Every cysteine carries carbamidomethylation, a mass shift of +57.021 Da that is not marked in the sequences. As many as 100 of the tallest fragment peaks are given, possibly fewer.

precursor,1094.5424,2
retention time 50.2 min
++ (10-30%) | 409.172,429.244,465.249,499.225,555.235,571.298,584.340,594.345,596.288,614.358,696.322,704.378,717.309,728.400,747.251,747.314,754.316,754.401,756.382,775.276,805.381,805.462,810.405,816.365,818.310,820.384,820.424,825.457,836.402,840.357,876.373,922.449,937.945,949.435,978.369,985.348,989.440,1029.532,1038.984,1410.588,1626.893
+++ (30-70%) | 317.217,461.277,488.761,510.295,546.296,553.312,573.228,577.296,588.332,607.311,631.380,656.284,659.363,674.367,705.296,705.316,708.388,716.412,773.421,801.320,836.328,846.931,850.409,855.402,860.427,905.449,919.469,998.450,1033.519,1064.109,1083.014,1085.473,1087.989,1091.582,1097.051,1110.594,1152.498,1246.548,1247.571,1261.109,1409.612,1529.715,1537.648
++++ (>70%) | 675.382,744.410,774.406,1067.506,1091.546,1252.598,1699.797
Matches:
  LDFIGINYYGQEAVCGAGLK, 90%
Calculated mass: 2187.0670 Da | Precursor mass error: +1.5 ppm | Intensity explained: 17% | Bonds covered: 7 of 19 | Precursor neutral mass: 2187.070 Da | Residues the ladder does not order: L1-I4, Y9-A13, V14-A17, G18-K20
What each peak is: 1252.598 [y12], 1699.797 [y16], 546.296 [b5], 850.409 [y16 2+], 631.380 [a6], 1529.715 [y14], 773.421 [b7], 919.469 [b8-NH3], 659.363 [b6], 317.217 [y3], 756.382 [b7-NH3], 704.378 [y7]

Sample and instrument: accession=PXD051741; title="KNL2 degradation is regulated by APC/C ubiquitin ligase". The sample originates from Arabidopsis thaliana. Conditions of this sample: extract: IgG bead affinity purification, in-gel tryptic digest. The peptides result from digestion with trypsin. Acquisition instrument: maXis.